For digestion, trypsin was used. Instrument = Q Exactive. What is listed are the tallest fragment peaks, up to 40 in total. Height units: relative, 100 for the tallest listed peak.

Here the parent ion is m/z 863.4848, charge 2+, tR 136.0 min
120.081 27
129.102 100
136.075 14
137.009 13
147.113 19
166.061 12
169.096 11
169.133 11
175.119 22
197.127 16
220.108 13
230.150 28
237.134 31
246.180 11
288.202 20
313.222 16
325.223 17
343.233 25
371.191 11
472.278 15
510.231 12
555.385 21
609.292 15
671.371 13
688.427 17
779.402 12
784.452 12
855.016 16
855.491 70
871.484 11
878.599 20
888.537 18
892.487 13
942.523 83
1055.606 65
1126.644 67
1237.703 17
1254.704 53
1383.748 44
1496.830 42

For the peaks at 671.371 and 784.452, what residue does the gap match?
The residue matching the gap of 113.081 is leucine or isoleucine (L/I), residue mass 113.084.

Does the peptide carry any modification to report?
No, nothing to report.

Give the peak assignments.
[(175.119, "y1+ +R"), (288.202, "y2+ +L"), (855.491, "y7+"), (942.523, "y8+ +S"), (1055.606, "y9+ +L"), (1126.644, "y10+ +A"), (1254.704, "y11+ +Q"), (1383.748, "y12+ +E"), (1496.830, "y13+ +L"), (230.150, "b2+ +TK"), (343.233, "b3+ +L"), (472.278, "b4+ +E"), (671.371, "b6+ +QA"), (784.452, "b7+ +L"), (871.484, "b8+ +S"), (325.223, "b3-H2O+"), (371.191, "int LEQ")]

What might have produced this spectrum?
TKLEQALSPEVLELR
Posterior probability: 90%

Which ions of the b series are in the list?
b2, b3, b4, b6, b7 and b8.